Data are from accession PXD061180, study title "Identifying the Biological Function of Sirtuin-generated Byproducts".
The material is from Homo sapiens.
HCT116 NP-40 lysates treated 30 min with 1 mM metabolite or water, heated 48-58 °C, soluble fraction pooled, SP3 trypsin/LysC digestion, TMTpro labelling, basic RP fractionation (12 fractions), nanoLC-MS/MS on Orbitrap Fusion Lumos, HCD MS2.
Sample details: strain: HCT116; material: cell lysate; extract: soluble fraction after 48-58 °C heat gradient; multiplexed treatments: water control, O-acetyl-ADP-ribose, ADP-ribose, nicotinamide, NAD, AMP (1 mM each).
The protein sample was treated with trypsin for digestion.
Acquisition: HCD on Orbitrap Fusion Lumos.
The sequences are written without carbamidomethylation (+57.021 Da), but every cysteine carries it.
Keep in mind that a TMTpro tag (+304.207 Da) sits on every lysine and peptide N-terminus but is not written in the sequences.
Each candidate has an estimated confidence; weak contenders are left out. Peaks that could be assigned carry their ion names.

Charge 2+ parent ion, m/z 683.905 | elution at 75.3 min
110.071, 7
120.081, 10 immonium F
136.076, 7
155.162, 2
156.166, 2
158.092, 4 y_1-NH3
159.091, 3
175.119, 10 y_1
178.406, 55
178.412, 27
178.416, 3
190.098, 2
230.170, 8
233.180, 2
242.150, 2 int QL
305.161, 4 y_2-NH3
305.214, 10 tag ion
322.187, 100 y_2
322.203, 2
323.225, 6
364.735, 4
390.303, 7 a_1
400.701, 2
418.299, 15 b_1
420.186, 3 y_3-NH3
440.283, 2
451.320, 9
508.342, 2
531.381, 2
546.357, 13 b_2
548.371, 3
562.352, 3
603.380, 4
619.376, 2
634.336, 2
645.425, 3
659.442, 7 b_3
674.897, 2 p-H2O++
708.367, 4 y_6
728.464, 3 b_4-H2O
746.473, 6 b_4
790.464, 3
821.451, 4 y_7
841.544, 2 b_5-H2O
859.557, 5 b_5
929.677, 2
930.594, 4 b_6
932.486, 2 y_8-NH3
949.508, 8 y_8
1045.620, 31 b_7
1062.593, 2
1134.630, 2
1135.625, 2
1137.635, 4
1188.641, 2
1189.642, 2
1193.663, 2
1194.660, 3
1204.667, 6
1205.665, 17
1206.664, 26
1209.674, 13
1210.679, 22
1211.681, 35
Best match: LQLSLADFR
Chance of being right: 0.99
Molecular formula: C56[13C]7H104N14[15N]2O17
Calculated monoisotopic mass: 1365.7941 Da
Intensity explained: 45%
Order taken from the database: none